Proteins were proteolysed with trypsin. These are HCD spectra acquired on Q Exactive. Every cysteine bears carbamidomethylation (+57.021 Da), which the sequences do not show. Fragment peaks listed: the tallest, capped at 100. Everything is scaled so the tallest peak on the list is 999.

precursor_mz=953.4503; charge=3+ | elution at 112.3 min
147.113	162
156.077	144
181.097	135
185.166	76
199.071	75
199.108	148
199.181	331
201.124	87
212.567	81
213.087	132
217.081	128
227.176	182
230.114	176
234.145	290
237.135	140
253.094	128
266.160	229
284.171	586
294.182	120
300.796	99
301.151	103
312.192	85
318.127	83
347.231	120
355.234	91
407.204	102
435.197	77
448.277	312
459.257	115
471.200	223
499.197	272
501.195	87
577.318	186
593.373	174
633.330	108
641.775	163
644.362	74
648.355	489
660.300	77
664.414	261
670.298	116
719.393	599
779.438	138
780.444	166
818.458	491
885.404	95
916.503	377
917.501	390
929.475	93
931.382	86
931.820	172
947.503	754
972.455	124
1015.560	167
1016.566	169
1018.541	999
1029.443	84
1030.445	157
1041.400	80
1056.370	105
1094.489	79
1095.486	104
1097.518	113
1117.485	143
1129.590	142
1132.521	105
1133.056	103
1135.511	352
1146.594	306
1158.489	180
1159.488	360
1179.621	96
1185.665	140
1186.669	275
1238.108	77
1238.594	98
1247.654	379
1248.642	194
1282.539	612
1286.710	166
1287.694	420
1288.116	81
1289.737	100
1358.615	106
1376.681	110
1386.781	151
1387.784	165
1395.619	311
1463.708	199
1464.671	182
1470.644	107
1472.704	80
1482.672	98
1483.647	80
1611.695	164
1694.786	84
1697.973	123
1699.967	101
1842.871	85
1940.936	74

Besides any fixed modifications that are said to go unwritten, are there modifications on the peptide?
Yes. Mods: oxidation on M10.

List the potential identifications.
1. LLQDYHDSYM[+15.9949]LSETQAEVAAETLSK: 99%

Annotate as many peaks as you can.
147.113  y1
199.071  internal-SE-H2O
199.181  a2
201.124  internal-LS
217.081  internal-SE
227.176  b2
230.114  internal-TQ
234.145  y2
253.094  internal-HD
301.151  internal-TQA
318.127  internal-SET
347.231  y3
355.234  b3
448.277  y4
577.318  y5
633.330  b5
641.775  b10^2+
648.355  y6
719.393  y7
818.458  y8
885.404  b7
947.503  y9
972.455  b8
1018.541  y10
1117.485  b9-H2O
1129.590  y11-NH3
1132.521  b20-H2O^2+
1135.511  b9
1146.594  y11
1247.654  y12
1282.539  b10
1376.681  y13
1395.619  b11
1463.708  y14
1482.672  b12
1611.695  b13
Likely co-fragmented peptide: VM[+15.9949]DHPGNYVEPTIVTGLVHDAPIVHK/3 at m/z 952.16, with y2 284.171, b4 499.197, y5 593.373, y6 664.414, y7 779.438, y8 916.503, b9 1029.443, b10 1158.489, y11 1185.665